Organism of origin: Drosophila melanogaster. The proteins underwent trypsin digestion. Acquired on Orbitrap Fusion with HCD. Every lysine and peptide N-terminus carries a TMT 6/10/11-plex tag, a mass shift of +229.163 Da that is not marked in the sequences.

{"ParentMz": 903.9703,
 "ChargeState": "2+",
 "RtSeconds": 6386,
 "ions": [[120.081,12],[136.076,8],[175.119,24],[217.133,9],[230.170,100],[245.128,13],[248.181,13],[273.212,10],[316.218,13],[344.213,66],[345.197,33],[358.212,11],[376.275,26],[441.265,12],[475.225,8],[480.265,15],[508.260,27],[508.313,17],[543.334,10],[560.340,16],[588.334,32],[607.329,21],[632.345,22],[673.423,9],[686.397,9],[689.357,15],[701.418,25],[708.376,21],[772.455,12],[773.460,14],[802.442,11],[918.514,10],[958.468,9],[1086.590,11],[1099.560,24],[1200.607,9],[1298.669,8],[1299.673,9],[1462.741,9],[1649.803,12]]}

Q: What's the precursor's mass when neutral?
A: M = (m/z − 1.00728) × 2 = 1805.926 Da.

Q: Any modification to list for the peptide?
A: No, none to report.

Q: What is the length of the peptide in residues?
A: It has 13 residues.

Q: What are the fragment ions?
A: 175.119 = y1 +R; 1099.560 = y9; 1200.607 = y10 +T; 1299.673 = y11 +V; 1462.741 = y12 +Y; 345.197 = b1 +D; 508.260 = b2 +Y; 607.329 = b3 +V; 708.376 = b4 +T; 918.514 = b6 +PI; 480.265 = a2; 358.212 = int(PIF); 120.081 = imm. F; 136.076 = imm. Y; 230.170 = cleaved tag

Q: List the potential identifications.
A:
#1 DYVTPIFSSMVYR - near certain

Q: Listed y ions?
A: y1, y9, y10, y11 and y12.